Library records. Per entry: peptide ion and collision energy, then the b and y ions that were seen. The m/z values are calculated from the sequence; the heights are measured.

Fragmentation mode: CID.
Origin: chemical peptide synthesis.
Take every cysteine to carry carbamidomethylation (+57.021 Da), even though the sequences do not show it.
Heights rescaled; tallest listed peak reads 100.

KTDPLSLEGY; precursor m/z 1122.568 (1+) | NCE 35
- (345.18 | 2) = b3
- (481.23 | 2) = y4
- (555.31 | 9) = b5
- (568.26 | 3) = y5
- (642.35 | 8) = b6
- (681.35 | 1) = y6
- (755.43 | 26) = b7
- (778.40 | 100) = y7
- (884.47 | 51) = b8
- (893.43 | 5) = y8
- (941.49 | 22) = b9
- (994.47 | 2) = y9

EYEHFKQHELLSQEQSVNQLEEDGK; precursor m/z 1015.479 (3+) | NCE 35
- (319.16 | 8) = y3
- (353.65 | 4) = b5²⁺
- (409.70 | 8) = y7²⁺
- (448.20 | 21) = y4
- (466.72 | 4) = y8²⁺
- (559.21 | 12) = b4
- (577.25 | 29) = y5
- (614.77 | 8) = b9²⁺
- (671.31 | 21) = b10²⁺
- (688.32 | 8) = y12²⁺
- (690.33 | 54) = y6
- (706.28 | 33) = b5
- (727.86 | 54) = b11²⁺
- (752.35 | 12) = y13²⁺
- (771.37 | 21) = b12²⁺
- (795.87 | 12) = y14²⁺
- (818.39 | 25) = y7
- (834.38 | 29) = b6
- (835.40 | 33) = b13²⁺
- (852.41 | 21) = y15²⁺
- (899.92 | 67) = b14²⁺
- (908.95 | 71) = y16²⁺
- (932.43 | 100) = y8
- (962.44 | 54) = b7
- (963.95 | 38) = b15²⁺
- (973.47 | 25) = y17²⁺
- (1031.50 | 42) = y9
- (1042.00 | 8) = y18²⁺
- (1057.00 | 62) = b17²⁺
- (1099.50 | 8) = b8
- (1106.03 | 38) = y19²⁺
- (1114.02 | 29) = b18²⁺
- (1118.53 | 83) = y10
- (1170.08 | 25) = y20²⁺
- (1178.05 | 29) = b19²⁺
- (1228.54 | 8) = b9
- (1234.60 | 33) = b20²⁺
- (1243.61 | 33) = y21²⁺
- (1246.59 | 33) = y11
- (1299.12 | 25) = b21²⁺
- (1341.62 | 4) = b10
- (1363.64 | 46) = b22²⁺
- (1375.63 | 33) = y12
- (1376.66 | 21) = y23²⁺
- (1421.15 | 83) = b23²⁺
- (1449.66 | 8) = b24²⁺
- (1454.71 | 12) = b11
- (1503.69 | 8) = y13
- (1541.74 | 4) = b12
- (1590.72 | 42) = y14
- (1703.81 | 12) = y15
- (1816.89 | 8) = y16

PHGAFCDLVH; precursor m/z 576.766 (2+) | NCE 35
- (235.12 | 42) = b2
- (255.15 | 7) = y2
- (255.63 | 1) = b5²⁺
- (292.14 | 4) = b3
- (322.15 | 7) = y5²⁺
- (335.64 | 3) = b6²⁺
- (363.18 | 8) = b4
- (368.23 | 15) = y3
- (393.16 | 3) = b7²⁺
- (395.68 | 4) = y6²⁺
- (431.20 | 3) = y7²⁺
- (449.70 | 10) = b8²⁺
- (459.71 | 7) = y8²⁺
- (483.26 | 11) = y4
- (499.23 | 7) = b9²⁺
- (510.25 | 18) = b5
- (528.24 | 41) = y9²⁺
- (643.29 | 10) = y5
- (670.28 | 4) = b6
- (785.30 | 12) = b7
- (790.36 | 15) = y6
- (861.39 | 8) = y7
- (898.39 | 8) = b8
- (918.41 | 100) = y8
- (997.46 | 59) = b9
- (1055.47 | 4) = y9

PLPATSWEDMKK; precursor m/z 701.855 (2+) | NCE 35
- (211.14 | 2) = b2
- (406.25 | 2) = y3
- (512.74 | 1) = y8²⁺
- (521.28 | 2) = y4
- (596.79 | 100) = y10²⁺
- (653.33 | 4) = y11²⁺
- (836.40 | 3) = y6
- (923.43 | 3) = y7
- (997.46 | 2) = b9
- (1024.48 | 4) = y8
- (1095.51 | 1) = y9
- (1192.57 | 22) = y10
- (1256.60 | 2) = b11

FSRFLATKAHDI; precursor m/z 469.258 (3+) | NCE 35
- (235.11 | 2) = b2
- (247.13 | 13) = y2
- (326.18 | 4) = b5²⁺
- (342.69 | 11) = y6²⁺
- (361.70 | 2) = b6²⁺
- (378.21 | 6) = y7²⁺
- (384.19 | 5) = y3
- (391.21 | 6) = b3
- (412.23 | 10) = b7²⁺
- (434.75 | 1) = y8²⁺
- (455.22 | 17) = y4
- (476.27 | 2) = b8²⁺
- (508.28 | 1) = y9²⁺
- (511.79 | 2) = b9²⁺
- (538.28 | 4) = b4
- (580.32 | 100) = b10²⁺
- (583.32 | 11) = y5
- (586.33 | 5) = y10²⁺
- (629.85 | 11) = y11²⁺
- (637.84 | 65) = b11²⁺
- (651.36 | 11) = b5
- (684.37 | 17) = y6
- (722.40 | 13) = b6
- (755.40 | 9) = y7
- (823.45 | 7) = b7
- (951.54 | 1) = b8

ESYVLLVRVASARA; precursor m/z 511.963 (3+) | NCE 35
- (287.67 | 1) = y6²⁺
- (317.19 | 5) = y3
- (365.72 | 21) = y7²⁺
- (380.15 | 2) = b3
- (404.23 | 19) = y4
- (415.25 | 36) = y8²⁺
- (471.80 | 100) = y9²⁺
- (475.26 | 15) = y5
- (479.21 | 3) = b4
- (480.78 | 13) = b8²⁺
- (528.34 | 65) = y10²⁺
- (530.31 | 3) = b9²⁺
- (565.83 | 5) = b10²⁺
- (574.33 | 35) = y6
- (577.87 | 15) = y11²⁺
- (592.30 | 1) = b5
- (609.35 | 2) = b11²⁺
- (644.87 | 2) = b12²⁺
- (659.40 | 11) = y12²⁺
- (702.92 | 2) = y13²⁺
- (705.38 | 1) = b6
- (722.92 | 11) = b13²⁺
- (804.45 | 1) = b7
- (942.58 | 2) = y9

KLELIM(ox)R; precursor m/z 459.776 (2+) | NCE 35
- (175.12 | 2) = y1
- (242.19 | 10) = b2
- (322.15 | 5) = y2
- (371.23 | 10) = b3
- (435.24 | 15) = y3
- (484.31 | 10) = b4
- (548.32 | 29) = y4
- (597.40 | 5) = b5
- (677.37 | 95) = y5
- (744.43 | 5) = b6
- (790.45 | 100) = y6

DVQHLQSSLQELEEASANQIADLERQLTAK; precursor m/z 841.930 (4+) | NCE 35
- (358.54 | 1) = y9³⁺
- (358.72 | 1) = y6²⁺
- (479.79 | 1) = y8²⁺
- (480.22 | 3) = b4
- (500.61 | 2) = y13³⁺
- (504.76 | 3) = b9²⁺
- (537.30 | 3) = y9²⁺
- (553.30 | 1) = y15³⁺
- (560.34 | 3) = y5
- (568.79 | 5) = b10²⁺
- (572.82 | 3) = y10²⁺
- (576.98 | 1) = y16³⁺
- (593.30 | 4) = b5
- (619.99 | 3) = y17³⁺
- (629.36 | 6) = y11²⁺
- (633.31 | 27) = b11²⁺
- (689.85 | 23) = b12²⁺
- (693.39 | 7) = y12²⁺
- (700.70 | 6) = y19³⁺
- (716.44 | 3) = y6
- (721.36 | 12) = b6
- (743.72 | 6) = y20³⁺
- (750.41 | 36) = y13²⁺
- (754.37 | 30) = b13²⁺
- (785.93 | 66) = y14²⁺
- (808.39 | 9) = b7
- (818.89 | 31) = b14²⁺
- (824.10 | 16) = y22³⁺
- (829.45 | 78) = y15²⁺
- (853.11 | 3) = y23³⁺
- (854.41 | 6) = b15²⁺
- (864.97 | 71) = y16²⁺
- (882.12 | 7) = y24³⁺
- (895.43 | 6) = b8
- (897.93 | 20) = b16²⁺
- (924.81 | 10) = y25³⁺
- (929.49 | 91) = y17²⁺
- (933.45 | 11) = b17²⁺
- (935.79 | 2) = b25³⁺
- (958.57 | 5) = y8
- (962.50 | 4) = y26³⁺
- (978.48 | 5) = b26³⁺
- (990.47 | 9) = b18²⁺
- (994.01 | 100) = y18²⁺
- (1008.51 | 15) = b9
- (1016.17 | 5) = b27³⁺
- (1049.86 | 4) = b28³⁺
- (1050.55 | 35) = y19²⁺
- (1054.50 | 4) = b19²⁺
- (1073.59 | 1) = y9
- (1083.90 | 4) = y29³⁺
- (1111.04 | 2) = b20²⁺
- (1115.07 | 24) = y20²⁺
- (1136.57 | 9) = b10
- (1144.63 | 2) = y10
- (1146.56 | 4) = b21²⁺
- (1179.10 | 12) = y21²⁺
- (1204.07 | 1) = b22²⁺
- (1265.61 | 6) = b11
- (1378.70 | 4) = b12

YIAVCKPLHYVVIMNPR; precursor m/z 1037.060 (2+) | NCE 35
- (348.19 | 3) = b3
- (386.21 | 2) = y3
- (447.26 | 2) = b4
- (517.26 | 4) = y4
- (607.29 | 3) = b5
- (630.34 | 7) = y5
- (669.87 | 2) = y11²⁺
- (729.41 | 8) = y6
- (733.92 | 7) = y12²⁺
- (735.39 | 2) = b6
- (813.93 | 11) = y13²⁺
- (828.48 | 7) = y7
- (832.44 | 1) = b7
- (863.47 | 14) = y14²⁺
- (898.99 | 24) = y15²⁺
- (901.48 | 1) = b15²⁺
- (945.52 | 3) = b8
- (955.53 | 2) = y16²⁺
- (991.54 | 19) = y8
- (1082.58 | 7) = b9
- (1128.60 | 13) = y9
- (1241.68 | 4) = y10
- (1245.64 | 4) = b10
- (1338.74 | 100) = y11
- (1344.71 | 5) = b11
- (1443.78 | 6) = b12
- (1466.83 | 11) = y12
- (1556.87 | 4) = b13
- (1626.86 | 12) = y13
- (1687.91 | 3) = b14
- (1801.95 | 4) = b15

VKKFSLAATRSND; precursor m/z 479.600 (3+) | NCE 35
- (228.17 | 9) = b2
- (248.09 | 2) = y2
- (252.17 | 1) = b4²⁺
- (296.64 | 2) = y5²⁺
- (332.16 | 9) = y6²⁺
- (335.12 | 4) = y3
- (352.23 | 22) = b6²⁺
- (356.27 | 13) = b3
- (367.68 | 8) = y7²⁺
- (387.75 | 52) = b7²⁺
- (423.27 | 24) = b8²⁺
- (424.22 | 10) = y8²⁺
- (467.73 | 57) = y9²⁺
- (473.79 | 39) = b9²⁺
- (491.22 | 13) = y4
- (503.33 | 5) = b4
- (541.27 | 2) = y10²⁺
- (551.84 | 15) = b10²⁺
- (590.37 | 5) = b5
- (592.27 | 69) = y5
- (595.36 | 8) = b11²⁺
- (605.31 | 85) = y11²⁺
- (652.38 | 48) = b12²⁺
- (663.31 | 100) = y6
- (669.36 | 38) = y12²⁺
- (703.45 | 27) = b6
- (734.34 | 43) = y7
- (774.49 | 16) = b7
- (845.52 | 3) = b8
- (847.43 | 1) = y8
- (934.46 | 1) = y9

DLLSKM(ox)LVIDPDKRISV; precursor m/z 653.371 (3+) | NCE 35
- (229.12 | 14) = b2
- (301.70 | 14) = y5²⁺
- (342.20 | 4) = b3
- (407.74 | 100) = y7²⁺
- (409.23 | 8) = b7²⁺
- (429.23 | 2) = b4
- (458.76 | 4) = b8²⁺
- (465.26 | 12) = y8²⁺
- (474.30 | 6) = y4
- (521.80 | 12) = y9²⁺
- (557.33 | 4) = b5
- (571.33 | 8) = y10²⁺
- (572.82 | 2) = b10²⁺
- (602.40 | 35) = y5
- (621.34 | 8) = b11²⁺
- (627.87 | 4) = y11²⁺
- (701.39 | 16) = y12²⁺
- (704.36 | 6) = b6
- (717.43 | 8) = y6
- (765.44 | 16) = y13²⁺
- (808.96 | 75) = y14²⁺
- (814.48 | 47) = y7
- (817.45 | 12) = b7
- (865.50 | 49) = y15²⁺
- (916.52 | 22) = b8
- (929.51 | 16) = y8
- (1029.60 | 6) = b9
- (1042.59 | 12) = y9
- (1144.63 | 18) = b10
- (1356.71 | 2) = b12